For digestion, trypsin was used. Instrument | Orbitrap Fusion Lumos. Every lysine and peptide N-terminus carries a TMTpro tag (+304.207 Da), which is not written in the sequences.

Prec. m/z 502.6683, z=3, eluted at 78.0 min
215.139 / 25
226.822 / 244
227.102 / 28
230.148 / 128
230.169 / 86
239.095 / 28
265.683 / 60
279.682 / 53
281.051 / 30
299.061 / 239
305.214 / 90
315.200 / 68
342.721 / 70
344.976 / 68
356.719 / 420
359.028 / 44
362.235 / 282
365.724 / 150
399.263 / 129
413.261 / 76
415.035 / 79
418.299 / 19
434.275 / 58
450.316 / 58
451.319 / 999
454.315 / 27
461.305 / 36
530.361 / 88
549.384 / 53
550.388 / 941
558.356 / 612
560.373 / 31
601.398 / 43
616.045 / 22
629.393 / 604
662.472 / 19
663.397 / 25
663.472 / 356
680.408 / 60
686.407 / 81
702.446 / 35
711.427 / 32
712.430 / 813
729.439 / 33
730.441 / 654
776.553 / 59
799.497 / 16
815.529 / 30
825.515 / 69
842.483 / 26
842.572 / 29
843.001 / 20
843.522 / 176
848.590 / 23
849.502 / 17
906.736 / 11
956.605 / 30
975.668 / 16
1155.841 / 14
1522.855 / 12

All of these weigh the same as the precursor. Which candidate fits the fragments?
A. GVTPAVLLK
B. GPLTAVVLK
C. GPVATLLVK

Candidate C.

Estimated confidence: high, 99%
Fragment annotation: 215.139 = TL internal, 305.214 = tag ion, 362.235 = b1, 451.319 = y1, 530.361 = a3, 550.388 = y2, 558.356 = b3, 601.398 = a4, 629.393 = b4, 663.472 = y3, 702.446 = a5, 712.430 = b5-H2O, 730.441 = b5, 776.553 = y4, 815.529 = a6, 825.515 = b6-H2O, 843.522 = b6, 956.605 = b7